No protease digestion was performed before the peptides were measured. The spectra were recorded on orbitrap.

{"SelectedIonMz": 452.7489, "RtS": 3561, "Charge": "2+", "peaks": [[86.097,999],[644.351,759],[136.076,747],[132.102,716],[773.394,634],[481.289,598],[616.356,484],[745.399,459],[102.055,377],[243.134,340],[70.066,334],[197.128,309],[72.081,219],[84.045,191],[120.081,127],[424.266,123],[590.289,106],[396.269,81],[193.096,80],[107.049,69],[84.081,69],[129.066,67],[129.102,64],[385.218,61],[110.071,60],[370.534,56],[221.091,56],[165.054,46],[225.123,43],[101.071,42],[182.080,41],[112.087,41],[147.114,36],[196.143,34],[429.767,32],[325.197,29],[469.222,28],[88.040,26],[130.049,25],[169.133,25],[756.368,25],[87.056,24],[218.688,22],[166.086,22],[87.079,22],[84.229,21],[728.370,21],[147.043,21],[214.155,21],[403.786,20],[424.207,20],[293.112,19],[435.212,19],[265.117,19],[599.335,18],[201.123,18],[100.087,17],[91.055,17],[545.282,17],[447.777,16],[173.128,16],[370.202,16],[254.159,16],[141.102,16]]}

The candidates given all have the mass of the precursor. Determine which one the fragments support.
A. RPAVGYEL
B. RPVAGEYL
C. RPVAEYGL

The answer is A, RPAVGYEL. Tally of matched b and y ions: 8 for A, 6 for B and 4 for C.

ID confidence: 0.99
Ion assignments:
mz,ion
132.102,y1
424.207,y3
254.159,b2
325.197,b3
424.266,b4
481.289,b5
644.351,b6
773.394,b7
243.134,y2-18
756.368,b7-17
396.269,a4
616.356,a6
745.399,a7
193.096,internal GY-28
221.091,internal GY
265.117,internal YE-28
293.112,internal YE
70.066,Imm-P
72.081,Imm-V
84.045,Imm-E-18
86.097,Imm-L/I
102.055,Imm-E
112.087,Imm-R-17
136.076,Imm-Y